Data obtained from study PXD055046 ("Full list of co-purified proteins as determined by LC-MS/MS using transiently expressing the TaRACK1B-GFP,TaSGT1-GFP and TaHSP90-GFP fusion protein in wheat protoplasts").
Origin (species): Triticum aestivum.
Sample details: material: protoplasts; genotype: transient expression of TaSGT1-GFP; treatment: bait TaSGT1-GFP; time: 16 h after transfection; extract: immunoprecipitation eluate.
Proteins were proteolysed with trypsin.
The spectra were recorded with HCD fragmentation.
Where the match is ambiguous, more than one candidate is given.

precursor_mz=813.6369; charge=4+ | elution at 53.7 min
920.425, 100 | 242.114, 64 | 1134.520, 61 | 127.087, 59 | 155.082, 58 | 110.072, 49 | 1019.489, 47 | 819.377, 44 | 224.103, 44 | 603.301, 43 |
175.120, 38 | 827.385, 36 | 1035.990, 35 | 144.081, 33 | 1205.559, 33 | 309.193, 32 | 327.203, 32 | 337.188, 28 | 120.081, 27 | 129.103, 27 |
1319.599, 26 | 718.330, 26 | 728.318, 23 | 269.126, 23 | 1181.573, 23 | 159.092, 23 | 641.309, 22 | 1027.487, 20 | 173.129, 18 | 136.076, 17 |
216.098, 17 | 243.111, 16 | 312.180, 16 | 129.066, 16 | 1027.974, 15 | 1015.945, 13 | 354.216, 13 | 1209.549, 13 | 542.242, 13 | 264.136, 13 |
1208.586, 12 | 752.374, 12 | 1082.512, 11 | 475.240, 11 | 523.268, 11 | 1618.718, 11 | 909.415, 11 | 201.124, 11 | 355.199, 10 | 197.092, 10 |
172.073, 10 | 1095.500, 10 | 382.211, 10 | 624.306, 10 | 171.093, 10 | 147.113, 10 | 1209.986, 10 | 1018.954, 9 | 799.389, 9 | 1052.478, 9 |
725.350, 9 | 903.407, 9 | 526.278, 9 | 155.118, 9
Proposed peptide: GPSIWDAFAHVPGNIAGNQNADVTTDQYHR 99%
Theoretical neutral mass: 3250.5180 Da
Intensity explained: 73%
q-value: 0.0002
Observed mass: 3250.518 Da
Order not fixed by the main ion series: W5-H10, P12-N14, I15-A16, G17-Q19
Peaks accounted for: 110.072 [Imm-H], 120.081 [Imm-F], 127.087 [a2+], 129.066 [internal AG], 136.076 [Imm-Y], 155.082 [b2+], 159.092 [Imm-W], 172.073 [internal GN], 173.129 [internal SI-CO], 175.120 [y1+], 201.124 [internal SI], 224.103 [b3-H2O+], 242.114 [b3+], 243.111 [internal NQ], 269.126 [internal PGN], 312.180 [y2+], 327.203 [a4+], 337.188 [b4-H2O+], 355.199 [b4+], 382.211 [internal PGNI], 475.240 [y3+], 523.268 [b5-H2O+], 603.301 [y4+], 718.330 [y5+], 725.350 [b14++], 799.389 [y29++++], 819.377 [y6+], 903.407 [y7-NH3+], 920.425 [y7+], 1019.489 [y8+], 1035.990 [y19++], 1082.512 [b10+], 1134.520 [y9+], 1181.573 [b11+], 1205.559 [y10+], 1208.586 [b24-NH3++], 1319.599 [y11+], 1618.718 [y14+]